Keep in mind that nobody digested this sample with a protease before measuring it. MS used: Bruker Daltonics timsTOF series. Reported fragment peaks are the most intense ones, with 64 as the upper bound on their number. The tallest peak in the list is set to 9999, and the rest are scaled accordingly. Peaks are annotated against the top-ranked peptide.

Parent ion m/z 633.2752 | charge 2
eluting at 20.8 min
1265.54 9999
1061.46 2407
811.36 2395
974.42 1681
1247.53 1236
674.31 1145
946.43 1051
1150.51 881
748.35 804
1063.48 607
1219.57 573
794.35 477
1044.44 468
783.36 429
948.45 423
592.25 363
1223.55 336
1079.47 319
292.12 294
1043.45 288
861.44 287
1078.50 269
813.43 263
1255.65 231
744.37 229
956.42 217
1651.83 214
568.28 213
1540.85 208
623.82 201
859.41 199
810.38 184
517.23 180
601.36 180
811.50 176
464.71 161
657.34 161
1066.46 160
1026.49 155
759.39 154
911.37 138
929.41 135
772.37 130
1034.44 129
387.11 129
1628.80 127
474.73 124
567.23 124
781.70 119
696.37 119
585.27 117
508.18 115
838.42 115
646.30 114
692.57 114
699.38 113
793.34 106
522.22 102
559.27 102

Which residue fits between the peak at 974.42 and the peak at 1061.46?
Taking the difference yields 87.04, in agreement with serine (S), residue mass 87.03.

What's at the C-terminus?
Tryptophan, i.e. W.

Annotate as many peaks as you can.
- y2+, 292.12
- y4+, 592.25
- y5+, 748.35
- y6+, 861.44
- y7+, 948.45
- y7++, 474.73
- y8+, 1063.48
- y9+, 1150.51
- b6+, 674.31
- b7+, 811.36
- b8+, 974.42
- b9+, 1061.46
- b4-H2O+, 387.11
- b7-H2O+, 793.34
- b7-NH3+, 794.35
- b8-H2O+, 956.42
- b9-H2O+, 1043.45
- b9-NH3+, 1044.44
- b9-H2O++, 522.22
- a6+, 646.30
- a7+, 783.36
- a8+, 946.43
- p+, 1265.54

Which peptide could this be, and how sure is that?
DSDSLRHYSW
Est. probability: 0.99